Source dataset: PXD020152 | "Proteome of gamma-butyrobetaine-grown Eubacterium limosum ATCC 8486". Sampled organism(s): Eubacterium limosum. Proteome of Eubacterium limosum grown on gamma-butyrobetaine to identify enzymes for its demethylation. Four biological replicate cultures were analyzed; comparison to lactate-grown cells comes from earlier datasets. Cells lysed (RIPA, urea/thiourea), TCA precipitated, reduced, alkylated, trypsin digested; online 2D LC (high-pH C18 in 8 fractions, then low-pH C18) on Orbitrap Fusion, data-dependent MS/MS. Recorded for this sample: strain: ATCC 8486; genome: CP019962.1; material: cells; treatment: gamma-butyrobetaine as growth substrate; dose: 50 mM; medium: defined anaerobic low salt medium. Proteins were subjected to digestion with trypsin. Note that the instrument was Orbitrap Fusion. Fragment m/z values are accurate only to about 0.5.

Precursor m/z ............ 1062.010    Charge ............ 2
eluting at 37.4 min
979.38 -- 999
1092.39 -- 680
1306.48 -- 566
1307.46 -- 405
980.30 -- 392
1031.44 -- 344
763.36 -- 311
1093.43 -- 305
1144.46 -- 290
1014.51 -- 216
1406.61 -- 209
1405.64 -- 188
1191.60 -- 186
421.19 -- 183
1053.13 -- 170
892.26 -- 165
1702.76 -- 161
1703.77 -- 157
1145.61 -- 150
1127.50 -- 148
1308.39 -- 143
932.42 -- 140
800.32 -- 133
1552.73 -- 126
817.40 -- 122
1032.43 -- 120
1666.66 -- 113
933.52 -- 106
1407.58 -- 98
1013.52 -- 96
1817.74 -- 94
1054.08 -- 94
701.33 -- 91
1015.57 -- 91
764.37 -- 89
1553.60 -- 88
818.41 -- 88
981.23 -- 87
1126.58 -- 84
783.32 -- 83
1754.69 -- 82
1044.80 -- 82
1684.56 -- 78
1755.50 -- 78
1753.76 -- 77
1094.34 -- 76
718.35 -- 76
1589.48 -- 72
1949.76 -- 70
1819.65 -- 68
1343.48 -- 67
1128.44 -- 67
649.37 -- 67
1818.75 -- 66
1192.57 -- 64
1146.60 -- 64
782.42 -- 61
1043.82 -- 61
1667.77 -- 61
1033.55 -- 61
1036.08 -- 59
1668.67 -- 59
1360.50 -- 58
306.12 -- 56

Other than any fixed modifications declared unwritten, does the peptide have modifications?
Nope.

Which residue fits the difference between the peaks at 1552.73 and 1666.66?
gap=113.93; residue=asparagine (N); residue mass=114.04

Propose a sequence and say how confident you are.
AGQLSNFVDVLSENDIDMR
How sure: high

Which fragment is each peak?
306.12 y2 | 421.19 y3 | 649.37 y5 | 701.33 b7-NH3 | 718.35 b7 | 763.36 y6 | 764.37 y6 M+1 | 800.32 b8-NH3 | 817.40 b8 | 892.26 y7 | 932.42 b9 | 933.52 b9 M+1 | 979.38 y8 | 980.30 y8 M+1 | 1013.52 b10-H2O | 1014.51 b10-NH3 | 1015.57 b10-NH3 M+1 | 1031.44 b10 | 1032.43 b10 M+1 | 1053.13 p-H2O 2+ | 1092.39 y9 | 1093.43 y9 M+1 | 1126.58 b11-H2O | 1127.50 b11-NH3 | 1128.44 b11-NH3 M+1 | 1144.46 b11 | 1145.61 b11 M+1 | 1191.60 y10 | 1192.57 y10 M+1 | 1306.48 y11 | 1307.46 y11 M+1 | 1343.48 b13-NH3 | 1360.50 b13 | 1405.64 y12 | 1552.73 y13 | 1553.60 y13 M+1 | 1666.66 y14 | 1667.77 y14 M+1 | 1702.76 b16 | 1703.77 b16 M+1 | 1753.76 y15 | 1754.69 y15 M+1 | 1817.74 b17 | 1818.75 b17 M+1